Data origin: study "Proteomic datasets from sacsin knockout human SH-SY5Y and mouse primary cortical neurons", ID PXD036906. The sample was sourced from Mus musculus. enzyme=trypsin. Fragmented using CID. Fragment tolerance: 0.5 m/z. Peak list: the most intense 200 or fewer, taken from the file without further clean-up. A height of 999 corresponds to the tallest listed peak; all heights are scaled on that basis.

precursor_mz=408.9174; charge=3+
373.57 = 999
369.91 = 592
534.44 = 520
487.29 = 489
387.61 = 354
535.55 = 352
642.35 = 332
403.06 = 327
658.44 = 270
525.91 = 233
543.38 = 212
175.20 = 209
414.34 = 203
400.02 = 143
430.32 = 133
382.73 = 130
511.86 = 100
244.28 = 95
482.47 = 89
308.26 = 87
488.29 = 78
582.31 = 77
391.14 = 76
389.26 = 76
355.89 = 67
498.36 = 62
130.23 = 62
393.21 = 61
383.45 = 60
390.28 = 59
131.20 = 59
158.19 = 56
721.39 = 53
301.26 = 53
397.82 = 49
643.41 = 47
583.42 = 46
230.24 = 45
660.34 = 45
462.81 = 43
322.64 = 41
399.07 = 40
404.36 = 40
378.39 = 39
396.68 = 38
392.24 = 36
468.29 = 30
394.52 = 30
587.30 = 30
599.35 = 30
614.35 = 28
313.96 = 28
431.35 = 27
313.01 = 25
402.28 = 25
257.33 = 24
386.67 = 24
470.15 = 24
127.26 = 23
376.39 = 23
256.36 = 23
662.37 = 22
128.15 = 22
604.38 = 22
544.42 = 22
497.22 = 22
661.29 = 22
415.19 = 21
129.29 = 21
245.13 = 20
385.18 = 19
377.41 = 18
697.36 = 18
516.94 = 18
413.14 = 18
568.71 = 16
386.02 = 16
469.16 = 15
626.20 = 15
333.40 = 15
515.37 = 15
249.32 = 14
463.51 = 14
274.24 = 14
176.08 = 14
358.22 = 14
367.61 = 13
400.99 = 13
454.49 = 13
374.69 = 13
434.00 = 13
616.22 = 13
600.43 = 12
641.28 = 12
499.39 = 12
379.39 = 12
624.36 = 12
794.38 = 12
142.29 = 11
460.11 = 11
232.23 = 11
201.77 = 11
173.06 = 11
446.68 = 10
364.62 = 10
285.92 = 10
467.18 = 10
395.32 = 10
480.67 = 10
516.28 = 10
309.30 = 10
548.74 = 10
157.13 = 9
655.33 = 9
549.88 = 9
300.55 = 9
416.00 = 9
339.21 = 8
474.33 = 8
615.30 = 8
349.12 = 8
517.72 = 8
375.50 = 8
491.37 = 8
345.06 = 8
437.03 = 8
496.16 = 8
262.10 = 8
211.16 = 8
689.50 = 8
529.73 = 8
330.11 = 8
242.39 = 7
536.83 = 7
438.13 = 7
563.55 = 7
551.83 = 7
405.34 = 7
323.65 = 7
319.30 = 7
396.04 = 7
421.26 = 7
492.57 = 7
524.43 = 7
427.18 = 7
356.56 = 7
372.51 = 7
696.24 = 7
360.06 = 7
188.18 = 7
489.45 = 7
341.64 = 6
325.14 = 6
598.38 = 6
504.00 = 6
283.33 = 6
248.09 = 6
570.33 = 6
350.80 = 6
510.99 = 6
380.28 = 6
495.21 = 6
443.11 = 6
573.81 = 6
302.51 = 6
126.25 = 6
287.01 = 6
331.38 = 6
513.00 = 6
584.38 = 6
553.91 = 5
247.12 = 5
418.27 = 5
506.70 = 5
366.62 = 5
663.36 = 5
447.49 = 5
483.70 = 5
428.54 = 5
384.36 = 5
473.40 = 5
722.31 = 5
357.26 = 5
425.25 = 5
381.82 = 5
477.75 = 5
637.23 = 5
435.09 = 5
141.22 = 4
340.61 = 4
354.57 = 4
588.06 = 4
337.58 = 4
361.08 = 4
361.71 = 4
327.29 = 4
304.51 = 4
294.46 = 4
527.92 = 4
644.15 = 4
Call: (tmt)-ALPARPGASR (prob. 99%)
Monoisotopic mass: 1223.7301 Da; Precursor mass error: +0.2 ppm; Matched intensity: 28%; Cleavages seen: 6 of 9; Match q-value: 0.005; Protein's organism: Mus musculus
Ion assignments:
369.91,b5²⁺
487.29,y5
403.06,parent-H2O³⁺
525.91,b9²⁺
175.20,y1
414.34,b2
244.28,y5²⁺
482.47,b8²⁺
488.29,y5 13C
582.31,b4
301.26,b1
415.19,b2 13C